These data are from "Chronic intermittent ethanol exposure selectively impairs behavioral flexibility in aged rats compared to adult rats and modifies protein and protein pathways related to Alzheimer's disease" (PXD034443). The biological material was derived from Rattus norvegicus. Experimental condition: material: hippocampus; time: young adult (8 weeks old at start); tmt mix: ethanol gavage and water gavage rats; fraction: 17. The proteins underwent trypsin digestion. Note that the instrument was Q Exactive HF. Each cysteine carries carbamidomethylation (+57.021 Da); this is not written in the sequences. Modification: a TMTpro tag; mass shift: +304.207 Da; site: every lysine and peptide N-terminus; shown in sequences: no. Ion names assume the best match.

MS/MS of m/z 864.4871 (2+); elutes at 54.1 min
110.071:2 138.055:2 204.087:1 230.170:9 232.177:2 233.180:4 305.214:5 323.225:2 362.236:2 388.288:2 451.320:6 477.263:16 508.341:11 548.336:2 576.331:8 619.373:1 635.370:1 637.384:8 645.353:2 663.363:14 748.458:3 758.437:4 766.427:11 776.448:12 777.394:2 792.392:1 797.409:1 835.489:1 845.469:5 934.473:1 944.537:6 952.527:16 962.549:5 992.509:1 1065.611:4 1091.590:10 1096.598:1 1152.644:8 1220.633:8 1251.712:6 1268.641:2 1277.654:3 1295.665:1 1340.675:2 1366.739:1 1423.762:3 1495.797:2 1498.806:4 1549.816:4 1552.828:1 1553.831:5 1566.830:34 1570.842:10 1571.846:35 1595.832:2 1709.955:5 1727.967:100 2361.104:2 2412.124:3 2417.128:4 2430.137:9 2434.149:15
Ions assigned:
  451.320 y(1)
  508.341 y(2)
  637.384 y(3)
  766.427 y(4)
  952.527 y(6)
  1065.611 y(7)
  1152.644 y(8)
  1251.712 y(9)
  1366.739 y(10)
  362.236 b(1)
  477.263 b(2)
  576.331 b(3)
  663.363 b(4)
  776.448 b(5)
  962.549 b(7)
  1091.590 b(8)
  1220.633 b(9)
  1277.654 b(10)
  619.373 y(3)-H2O
  645.353 b(4)-H2O
  758.437 b(5)-H2O
  845.469 b(6)-H2O
  944.537 b(7)-H2O
  548.336 a(3)
  635.370 a(4)
  1727.967 p
  305.214 cleaved tag
Match: GDVSISVEEGK
Reliability: 99%
Next best: none
Theoretical neutral mass: 1726.9598 Da; Mass error: -0.1 ppm; Matched intensity: 61%; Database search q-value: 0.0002; Order taken from the database: S6-V7